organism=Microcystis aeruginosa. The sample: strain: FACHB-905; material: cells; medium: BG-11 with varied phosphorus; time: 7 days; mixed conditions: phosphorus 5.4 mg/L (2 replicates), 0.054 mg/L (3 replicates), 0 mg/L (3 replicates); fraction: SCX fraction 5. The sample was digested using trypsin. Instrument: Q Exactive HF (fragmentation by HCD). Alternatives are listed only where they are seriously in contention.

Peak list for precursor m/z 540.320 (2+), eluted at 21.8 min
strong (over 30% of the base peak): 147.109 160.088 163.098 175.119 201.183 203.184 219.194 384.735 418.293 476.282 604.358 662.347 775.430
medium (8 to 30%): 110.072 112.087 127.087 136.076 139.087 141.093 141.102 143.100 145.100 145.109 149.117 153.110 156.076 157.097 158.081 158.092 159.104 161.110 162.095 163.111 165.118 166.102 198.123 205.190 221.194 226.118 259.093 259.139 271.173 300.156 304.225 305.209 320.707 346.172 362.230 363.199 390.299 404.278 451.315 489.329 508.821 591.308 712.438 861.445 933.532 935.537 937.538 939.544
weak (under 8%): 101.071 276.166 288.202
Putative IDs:
1) [+304.2054]-IADLSTR, near certain, 99%
Modifications: an iTRAQ 8-plex tag on the N-terminus
Formula: C39[13C]7H82N13[15N]O15
Calculated monoisotopic mass: 1078.6289 Da
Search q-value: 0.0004
Source protein: Probable nicotinate-nucleotide pyrophosphorylase [carboxylating] (nadC, B0JWJ7)
Organism: Microcystis aeruginosa
Order not fixed by the main ion series: none
Fragment ions:
y4 476.282
y1 175.119
b3 604.358
b1 418.293
y6 662.347
y1-NH3 158.092
y2-NH3 259.139
Imm-R-NH3 112.087
y5 591.308
int ADL 300.156
b2 489.329
a1 390.299
y3-NH3 346.172
y3 363.199
y2 276.166